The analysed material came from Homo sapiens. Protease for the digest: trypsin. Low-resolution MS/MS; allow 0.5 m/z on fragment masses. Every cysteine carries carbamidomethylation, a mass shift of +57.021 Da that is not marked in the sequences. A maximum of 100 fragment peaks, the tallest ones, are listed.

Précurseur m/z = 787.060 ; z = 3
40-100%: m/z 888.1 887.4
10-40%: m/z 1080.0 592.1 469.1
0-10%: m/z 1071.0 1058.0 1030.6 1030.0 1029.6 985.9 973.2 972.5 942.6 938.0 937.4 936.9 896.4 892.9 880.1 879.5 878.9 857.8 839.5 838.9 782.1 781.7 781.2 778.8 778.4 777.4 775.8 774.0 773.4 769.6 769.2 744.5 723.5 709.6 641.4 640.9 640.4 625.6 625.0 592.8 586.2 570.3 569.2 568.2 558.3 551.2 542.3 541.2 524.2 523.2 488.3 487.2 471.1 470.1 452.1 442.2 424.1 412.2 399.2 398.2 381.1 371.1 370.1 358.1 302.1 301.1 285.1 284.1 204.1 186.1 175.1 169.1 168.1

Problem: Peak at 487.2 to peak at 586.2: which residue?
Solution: The match is valine (V): gap 99.0, residue mass 99.1.

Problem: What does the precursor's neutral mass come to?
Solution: The neutral mass is 2358.158 Da, from (m/z − 1.00728) × 3.

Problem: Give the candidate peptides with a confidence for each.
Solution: EGDNAVPMQHNNRPTQPLKGR
Confidence: 99%

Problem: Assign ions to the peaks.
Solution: 398.2 = b4-H2O, 399.2 = b4-NH3, 469.1 = b5-H2O, 487.2 = b5, 488.3 = b5 isotope, 569.2 = b6-NH3, 586.2 = b6, 592.1 = y15^3+, 709.6 = y12^2+, 773.4 = y13^2+, 879.5 = y8-NH3, 887.4 = y15^2+, 937.4 = y16^2+, 942.6 = b9, 972.5 = y17^2+

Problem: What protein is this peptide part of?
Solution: Carbonic anhydrase 1 (CA1, P00915), residues 235 to 255.

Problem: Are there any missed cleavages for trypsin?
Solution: Count: 1. Location: after K19.

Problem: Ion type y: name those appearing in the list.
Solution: y12, y13, y15, y16 and y17.

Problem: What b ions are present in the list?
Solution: b5, b6 and b9.